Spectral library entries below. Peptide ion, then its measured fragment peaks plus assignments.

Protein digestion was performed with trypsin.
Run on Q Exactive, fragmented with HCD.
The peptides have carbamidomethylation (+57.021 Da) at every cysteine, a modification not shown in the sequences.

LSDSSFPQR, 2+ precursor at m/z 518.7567
72.081  17
73.047  9
74.061  5
84.045  5 [Q-NH3 immonium]
84.081  9
86.097  100 [L/I immonium]
101.071  5 [Q immonium]
110.071  5
120.081  8 [F immonium]
129.102  11
136.076  7
147.113  4
149.045  29
157.133  26
167.055  10
173.128  11 [a2]
175.119  13 [y1]
185.128  26
201.124  7 [b2]
221.084  7
223.063  6
262.150  4
281.051  42
299.061  60
341.017  5
344.976  13
359.028  6
400.230  10 [y3]
415.036  17
454.282  6
537.278  8
547.297  5 [y4]
634.331  5 [y5]
652.304  11
721.358  7 [y6]
780.357  6
836.386  5 [y7]
851.401  9
922.429  5
923.423  5 [y8]
Confidence in the match: confident, 99%